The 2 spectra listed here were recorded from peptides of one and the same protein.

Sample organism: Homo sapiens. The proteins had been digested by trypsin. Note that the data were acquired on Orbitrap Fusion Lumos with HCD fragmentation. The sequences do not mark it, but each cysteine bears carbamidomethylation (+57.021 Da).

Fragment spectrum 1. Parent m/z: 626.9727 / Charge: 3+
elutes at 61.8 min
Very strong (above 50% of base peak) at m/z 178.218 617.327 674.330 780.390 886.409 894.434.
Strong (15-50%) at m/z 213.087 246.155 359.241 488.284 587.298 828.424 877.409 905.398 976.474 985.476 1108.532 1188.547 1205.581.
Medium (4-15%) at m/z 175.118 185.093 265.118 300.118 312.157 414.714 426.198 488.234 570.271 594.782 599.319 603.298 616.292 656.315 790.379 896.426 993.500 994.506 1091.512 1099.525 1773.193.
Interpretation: K[GG]MNVSPDVNYEELAR
Posterior probability: 99%
Peak annotations:
175.118 → y_1
185.093 → internal-SP
213.087 → internal-PD
246.155 → y_2
300.118 → internal-SPD
312.157 → internal-PDV
359.241 → y_3
426.198 → internal-PDVN
488.234 → b_3
488.284 → y_4
570.271 → b_4-NH3
587.298 → b_4
594.782 → y_10-NH3^2
599.319 → y_5-H2O
603.298 → y_10^2
617.327 → y_5
656.315 → b_5-H2O
674.330 → b_5
780.390 → y_6
877.409 → y_7-NH3
886.409 → b_7
894.434 → y_7
976.474 → y_8-NH3
985.476 → b_8
993.500 → y_8
1091.512 → y_9-NH3
1099.525 → b_9
1108.532 → y_9
1188.547 → y_10-NH3
1205.581 → y_10

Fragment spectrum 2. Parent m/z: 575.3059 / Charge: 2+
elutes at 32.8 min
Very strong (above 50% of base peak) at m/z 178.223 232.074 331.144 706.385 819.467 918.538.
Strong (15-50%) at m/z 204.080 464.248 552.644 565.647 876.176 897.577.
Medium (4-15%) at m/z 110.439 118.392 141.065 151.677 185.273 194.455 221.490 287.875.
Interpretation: CAVIK[GG]TSTR
Posterior probability: 99%
Peak annotations:
204.080 → a_2
232.074 → b_2
331.144 → b_3
464.248 → y_4
706.385 → y_5
819.467 → y_6
918.538 → y_7

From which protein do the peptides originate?
26S proteasome regulatory subunit 6A (PSMC3, P17980).

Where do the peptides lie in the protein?
CAVIKTSTR (121-129), KMNVSPDVNYEELAR (372-386).

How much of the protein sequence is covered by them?
Coverage 5% (24/439 residues).